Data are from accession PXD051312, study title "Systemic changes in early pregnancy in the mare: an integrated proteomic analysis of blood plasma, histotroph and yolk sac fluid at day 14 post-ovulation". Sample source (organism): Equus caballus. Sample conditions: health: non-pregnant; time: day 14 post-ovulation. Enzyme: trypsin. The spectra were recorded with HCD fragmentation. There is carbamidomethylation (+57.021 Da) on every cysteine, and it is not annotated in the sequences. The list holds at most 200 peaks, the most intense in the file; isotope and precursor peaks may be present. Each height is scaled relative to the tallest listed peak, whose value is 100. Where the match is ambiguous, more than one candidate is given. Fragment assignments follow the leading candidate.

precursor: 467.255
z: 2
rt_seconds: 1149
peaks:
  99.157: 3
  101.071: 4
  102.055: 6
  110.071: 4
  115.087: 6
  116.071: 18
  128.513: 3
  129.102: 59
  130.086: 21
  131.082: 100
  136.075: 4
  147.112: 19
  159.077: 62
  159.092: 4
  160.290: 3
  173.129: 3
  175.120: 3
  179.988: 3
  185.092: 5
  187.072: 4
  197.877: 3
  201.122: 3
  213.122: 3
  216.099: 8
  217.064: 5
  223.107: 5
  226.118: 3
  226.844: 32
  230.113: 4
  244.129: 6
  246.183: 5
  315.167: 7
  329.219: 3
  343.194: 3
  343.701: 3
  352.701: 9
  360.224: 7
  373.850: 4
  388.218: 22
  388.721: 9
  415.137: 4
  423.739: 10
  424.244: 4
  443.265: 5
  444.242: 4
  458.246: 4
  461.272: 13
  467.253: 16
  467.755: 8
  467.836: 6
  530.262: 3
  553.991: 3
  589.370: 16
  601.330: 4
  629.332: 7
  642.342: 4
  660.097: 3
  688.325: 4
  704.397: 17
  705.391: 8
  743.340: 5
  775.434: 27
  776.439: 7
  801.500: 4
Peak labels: 129.102 -> y1-H2O, 130.086 -> y1-NH3, 131.082 -> a2, 147.112 -> y1, 159.077 -> b2, 187.072 -> int AD, 216.099 -> int TN, 230.113 -> b3, 244.129 -> int DK, 246.183 -> y2, 315.167 -> int ADK, 343.194 -> y3-NH3, 343.701 -> y6-H2O(2+), 352.701 -> y6(2+), 360.224 -> y3, 388.218 -> y7(2+), 388.721 -> y7(2+) M+1, 423.739 -> y8(2+), 424.244 -> y8(2+) M+1, 443.265 -> y4-H2O, 444.242 -> y4-NH3, 458.246 -> p-H2O(2+), 461.272 -> y4, 467.253 -> p(2+), 467.755 -> p(2+) M+1, 589.370 -> y5, 688.325 -> b7, 704.397 -> y6, 775.434 -> y7, 776.439 -> y7 M+1
Sequences that fit: {"SAADKTNVK": "99%"}
PTMs: none | Theoretical neutral mass: 932.4927 Da | Explained intensity: 73% | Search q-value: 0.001 | Neutral mass: 932.495 Da | Specificity: one end was not made by the enzyme